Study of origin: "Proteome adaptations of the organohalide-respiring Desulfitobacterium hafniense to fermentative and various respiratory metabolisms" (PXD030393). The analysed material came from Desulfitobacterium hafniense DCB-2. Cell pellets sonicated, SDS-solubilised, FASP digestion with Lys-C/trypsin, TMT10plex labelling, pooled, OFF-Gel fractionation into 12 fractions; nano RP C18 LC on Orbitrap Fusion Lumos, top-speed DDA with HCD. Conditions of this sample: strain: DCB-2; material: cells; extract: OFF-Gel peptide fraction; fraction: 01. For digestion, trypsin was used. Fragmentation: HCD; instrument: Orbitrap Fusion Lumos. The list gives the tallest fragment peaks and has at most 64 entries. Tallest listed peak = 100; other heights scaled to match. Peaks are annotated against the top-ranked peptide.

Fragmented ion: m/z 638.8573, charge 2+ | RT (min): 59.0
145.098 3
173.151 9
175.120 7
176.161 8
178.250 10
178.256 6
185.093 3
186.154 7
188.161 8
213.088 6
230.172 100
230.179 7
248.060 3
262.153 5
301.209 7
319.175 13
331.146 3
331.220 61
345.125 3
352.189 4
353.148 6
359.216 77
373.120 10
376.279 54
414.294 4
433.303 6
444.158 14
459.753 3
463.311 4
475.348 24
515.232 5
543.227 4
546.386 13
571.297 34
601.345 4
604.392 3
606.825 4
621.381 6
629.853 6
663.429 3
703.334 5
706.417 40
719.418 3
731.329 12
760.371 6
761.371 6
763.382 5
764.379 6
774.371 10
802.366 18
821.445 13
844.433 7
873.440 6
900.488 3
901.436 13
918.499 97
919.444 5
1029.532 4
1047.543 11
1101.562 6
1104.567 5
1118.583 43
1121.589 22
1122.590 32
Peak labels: {"376.279": "y1", "475.348": "y2", "546.386": "y3", "706.417": "y4", "821.445": "y5", "918.499": "y6", "459.753": "y6 2+", "359.216": "b1", "571.297": "b3", "731.329": "b4", "802.366": "b5", "901.436": "b6", "900.488": "y6-H2O", "331.220": "a1", "703.334": "a4", "774.371": "a5", "873.440": "a6", "629.853": "precursor-H2O 2+", "185.093": "internal PD-CO", "213.088": "internal PD", "331.146": "internal C[Carbamidomethyl]AV", "373.120": "internal PDC[Carbamidomethyl]", "444.158": "internal PDC[Carbamidomethyl]A", "543.227": "internal PDC[Carbamidomethyl]AV", "230.172": "cleaved tag"}
Leading candidate: [TMT6plex]-EPDC[Carbamidomethyl]AVK[TMT6plex] (99%)
PTMs: a TMT 6/10/11-plex tag on the N-terminus, carbamidomethylation on C4 and a TMT 6/10/11-plex tag on K7
Chemical formula: C49[13C]8H95N11[15N]2O17S
Precursor mass error: +8.0 ppm
Explained intensity: 67%
Bond coverage: 6 of 6
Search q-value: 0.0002
Protein: Small ribosomal subunit biogenesis GTPase RsgA (rsgA, B8FS71)
Stretches of unproven order: none